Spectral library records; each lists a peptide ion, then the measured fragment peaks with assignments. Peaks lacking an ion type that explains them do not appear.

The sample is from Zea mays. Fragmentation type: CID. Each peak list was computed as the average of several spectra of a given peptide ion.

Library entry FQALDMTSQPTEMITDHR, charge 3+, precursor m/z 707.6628
229.112,248 [int LD]
276.126,331 [b2]
312.167,211 [y2]
347.169,394 [b3]
460.247,208 [b4]
528.244,344 [y4]
550.251,306 [y9²⁺]
614.285,191 [y10²⁺]
641.333,370 [y5]
658.629,198 [y17³⁺]
699.312,284 [y12-H2O²⁺]
701.981,321 [p-NH3³⁺]
772.374,286 [y6]
773.843,193 [y13²⁺]
831.355,273 [y14²⁺]
876.386,154 [b8-H2O]
887.898,390 [y15²⁺]
894.405,342 [b8]
901.409,291 [y7]
923.414,1000 [y16²⁺]
1002.439,303 [y8]
1099.507,881 [y9]
1101.485,155 [b10-H2O]
Probability: 0.99

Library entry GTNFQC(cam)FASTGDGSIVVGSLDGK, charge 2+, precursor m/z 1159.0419
319.156,220 [y3]
432.240,148 [y4]
576.291,1000 [y6]
675.358,772 [y7]
708.268,260 [b6]
774.421,489 [y8]
855.340,231 [b7]
909.340,198 [b8-NH3]
926.372,313 [b8]
1013.408,194 [b9]
1031.565,230 [y11]
1114.450,144 [b10]
1150.014,205 [p-H2O²⁺]
1150.521,531 [p-NH3²⁺]
1203.599,211 [y13]
1462.730,168 [y16]
Probability: 0.99

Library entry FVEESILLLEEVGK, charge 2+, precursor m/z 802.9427
219.144,176 [a2]
247.141,201 [b2]
376.181,217 [b3]
432.239,193 [y4]
477.227,124 [a4]
505.223,244 [b4]
561.280,457 [y5]
574.242,275 [b5-H2O]
592.255,279 [b5]
674.362,708 [y6]
677.338,121 [a6]
679.864,219 [y12²⁺]
687.325,334 [b6-H2O]
705.335,286 [b6]
787.445,919 [y7]
793.926,172 [p-H2O²⁺]
800.410,127 [b7-H2O]
818.422,309 [b7]
900.528,1000 [y8]
913.489,83 [b8-H2O]
931.500,239 [b8]
1013.611,274 [y9]
1100.642,484 [y10]
1229.682,238 [y11]
1358.724,292 [y12]
Probability: 0.99

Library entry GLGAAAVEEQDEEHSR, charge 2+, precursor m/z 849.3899
399.203,254 [y3]
441.237,702 [b6]
522.302,176 [b7-H2O]
528.251,293 [y4]
540.304,515 [b7]
657.289,419 [y5]
664.779,324 [y11²⁺]
669.350,538 [b8]
700.294,244 [y12²⁺]
700.803,278 [y12²⁺+i]
764.326,522 [y14²⁺]
772.309,311 [y6]
798.389,140 [b9]
840.382,196 [p-H2O²⁺]
840.875,392 [p-NH3²⁺]
900.369,235 [y7]
1029.406,590 [y8]
1158.445,1000 [y9]
1257.507,767 [y10]
1328.554,620 [y11]
1399.580,159 [y12]
1400.597,214 [y12+i]
Probability: 0.99